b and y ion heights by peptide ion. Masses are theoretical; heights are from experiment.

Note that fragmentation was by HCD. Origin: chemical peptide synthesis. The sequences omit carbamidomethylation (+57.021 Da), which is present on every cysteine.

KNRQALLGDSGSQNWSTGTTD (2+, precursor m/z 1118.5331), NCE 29
{235.092, 24} y2,{494.209, 27} y5,{581.241, 36} y6
{598.342, 25} b5,{711.426, 42} b6,{735.376, 31} b14^2
{767.321, 40} y7,{824.510, 85} b7,{828.416, 41} b15^2
{871.932, 30} b16^2,{881.364, 9} y8,{881.532, 22} b8
{922.456, 46} b17^2,{950.967, 22} b18^2,{996.559, 100} b9
{1001.490, 41} b19^2,{1052.014, 25} b20^2,{1140.612, 11} b11
{1355.703, 17} b13

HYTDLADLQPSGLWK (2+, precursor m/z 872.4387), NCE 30
{147.113, 21} y1,{301.130, 100} b2,{333.192, 28} y2
{402.177, 8} b3,{517.204, 24} b4,{630.288, 14} b5
{687.382, 81} y6,{701.325, 12} b6,{928.525, 17} y8
{929.436, 10} b8,{1043.552, 13} y9,{1057.495, 28} b9
{1114.589, 13} y10,{1342.700, 10} y12,{1443.748, 33} y13

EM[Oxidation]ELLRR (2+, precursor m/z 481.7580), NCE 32
{175.119, 100} y1,{277.085, 11} b2,{279.198, 53} y4^2
{331.220, 9} y2,{343.719, 22} y5^2,{406.128, 7} b3
{417.237, 46} y6^2,{444.304, 14} y3,{519.212, 2} b4
{557.388, 11} y4,{686.431, 13} y5,{788.397, 13} b6

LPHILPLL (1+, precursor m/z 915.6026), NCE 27
{211.144, 3} b2,{342.239, 7} y3,{348.203, 28} b3
{455.323, 15} y4,{461.287, 63} b4,{574.371, 100} b5
{671.424, 4} b6,{705.466, 26} y6,{784.508, 7} b7
{802.519, 4} y7

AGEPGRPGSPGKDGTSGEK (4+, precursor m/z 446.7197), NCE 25
{129.066, 7} b2,{147.113, 1} y1,{258.108, 6} b3
{325.830, 1} y10^3,{406.198, 2} y13^3,{411.204, 1} y8^2
{477.239, 2} y15^3,{488.241, 5} y10^2,{509.590, 100} y16^3
{531.757, 1} y11^2,{546.283, 1} b12^2,{552.604, 5} y17^3
{560.267, 1} y12^2,{571.611, 20} y18^3,{578.278, 1} y6
{608.794, 2} y13^2,{693.305, 2} y7,{715.355, 1} y15^2
{763.882, 4} y16^2

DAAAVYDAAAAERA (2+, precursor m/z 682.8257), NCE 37
{187.071, 50} b2,{246.156, 10} y2,{258.108, 100} b3
{329.146, 54} b4,{375.199, 4} y3,{428.214, 5} b5
{446.236, 10} y4,{517.273, 13} y5,{588.310, 18} y6
{591.277, 2} b6,{659.347, 45} y7,{774.374, 25} y8
{848.378, 2} b9,{919.416, 2} b10,{937.437, 61} y9
{1036.506, 23} y10,{1107.543, 11} y11,{1178.580, 2} y12

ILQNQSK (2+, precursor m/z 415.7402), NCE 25
{147.113, 3} y1,{227.175, 28} b2,{234.145, 4} y2
{302.656, 3} y5^2,{355.234, 2} b3,{359.198, 14} y6^2
{362.203, 3} y3,{469.277, 1} b4,{476.246, 20} y4
{597.336, 1} b5,{604.305, 100} y5,{684.367, 1} b6
{717.389, 61} y6

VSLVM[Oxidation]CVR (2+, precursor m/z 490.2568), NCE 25
{175.119, 11} y1,{187.108, 33} b2,{274.187, 4} y2
{291.130, 3} y4^2,{300.192, 17} b3,{340.665, 22} y5^2
{397.207, 73} y6^2,{399.260, 8} b4,{434.218, 22} y3
{440.723, 33} y7^2,{546.296, 2} b5,{581.253, 100} y4
{680.322, 100} y5,{706.326, 2} b6,{793.406, 61} y6
{805.395, 1} b7,{880.438, 63} y7

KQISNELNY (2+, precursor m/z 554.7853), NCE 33
{182.081, 77} y1,{257.161, 7} b2,{296.124, 30} y2
{350.685, 6} b6^2,{370.245, 33} b3,{457.277, 8} b4
{571.320, 17} b5,{700.362, 100} b6,{813.446, 42} b7
{927.489, 26} b8

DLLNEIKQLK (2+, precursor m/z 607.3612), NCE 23
{147.113, 36} y1,{229.118, 64} b2,{260.197, 16} y2
{342.202, 26} b3,{388.255, 24} y3,{436.764, 29} y7^2
{456.245, 8} b4,{477.766, 4} b8^2,{493.306, 100} y8^2
{516.350, 25} y4,{549.848, 78} y9^2,{585.288, 23} b5
{629.434, 30} y5,{698.372, 15} b6,{758.477, 22} y6
{826.467, 4} b7,{872.520, 64} y7,{954.525, 15} b8
{985.604, 27} y8,{1067.609, 22} b9

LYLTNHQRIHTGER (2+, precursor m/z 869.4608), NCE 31
{175.119, 100} y1,{277.155, 30} b2,{361.183, 10} y3
{390.239, 8} b3,{462.231, 19} y4,{567.300, 17} y9^2
{599.290, 25} y5,{638.849, 11} b10^2,{674.845, 10} y11^2
{712.374, 27} y6,{731.387, 19} y12^2,{742.388, 9} b6
{782.405, 26} b13^2,{1026.548, 15} b8,{1139.632, 12} b9
{1563.803, 60} b13

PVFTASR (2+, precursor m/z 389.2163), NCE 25
{197.128, 36} b2,{333.188, 6} y3,{344.197, 8} b3
{434.236, 13} y4,{581.304, 100} y5,{680.373, 24} y6

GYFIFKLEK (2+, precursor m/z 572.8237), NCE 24
{147.113, 15} y1,{221.092, 26} b2,{276.155, 5} y2
{368.160, 50} b3,{389.239, 12} y3,{389.247, 12} y6^2
{462.781, 100} y7^2,{481.245, 11} b4,{517.334, 12} y4
{544.313, 10} y8^2,{628.313, 4} b5,{664.403, 69} y5
{756.408, 1} b6,{777.487, 61} y6,{869.492, 7} b7
{924.555, 56} y7,{998.535, 15} b8